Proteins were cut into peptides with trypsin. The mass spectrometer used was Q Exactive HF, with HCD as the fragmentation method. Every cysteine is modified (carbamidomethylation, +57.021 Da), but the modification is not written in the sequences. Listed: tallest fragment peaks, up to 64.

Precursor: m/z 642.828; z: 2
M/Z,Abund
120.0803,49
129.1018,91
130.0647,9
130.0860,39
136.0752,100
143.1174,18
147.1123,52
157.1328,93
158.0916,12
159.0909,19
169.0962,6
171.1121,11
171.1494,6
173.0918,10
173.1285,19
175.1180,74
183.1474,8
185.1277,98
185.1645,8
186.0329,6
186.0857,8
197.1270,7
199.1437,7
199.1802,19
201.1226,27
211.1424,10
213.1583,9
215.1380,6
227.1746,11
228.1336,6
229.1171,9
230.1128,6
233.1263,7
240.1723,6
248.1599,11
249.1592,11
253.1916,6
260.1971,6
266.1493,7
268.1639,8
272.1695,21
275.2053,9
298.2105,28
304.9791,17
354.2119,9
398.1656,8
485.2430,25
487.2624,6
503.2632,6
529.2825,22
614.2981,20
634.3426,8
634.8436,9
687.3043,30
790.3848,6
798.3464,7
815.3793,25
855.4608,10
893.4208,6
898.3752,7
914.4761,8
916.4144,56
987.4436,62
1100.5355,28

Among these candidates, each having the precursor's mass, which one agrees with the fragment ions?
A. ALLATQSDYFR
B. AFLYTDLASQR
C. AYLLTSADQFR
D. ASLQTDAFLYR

The answer is A, ALLATQSDYFR. A count of matched b and y ions gives 9 for A, 1 for B, 1 for C and 1 for D.

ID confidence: 99%
Annotated peaks: 120.0803 = imm F, 136.0752 = imm Y, 157.1328 = a2+, 158.0916 = y1-NH3+, 173.0918 = int. AT, 175.1180 = y1+, 185.1277 = b2+, 199.1802 = int. LL-CO, 227.1746 = int. LL, 230.1128 = int. TQ, 298.2105 = b3+, 485.2430 = y3+, 687.3043 = y5+, 798.3464 = y6-NH3+, 815.3793 = y6+, 916.4144 = y7+, 987.4436 = y8+, 1100.5355 = y9+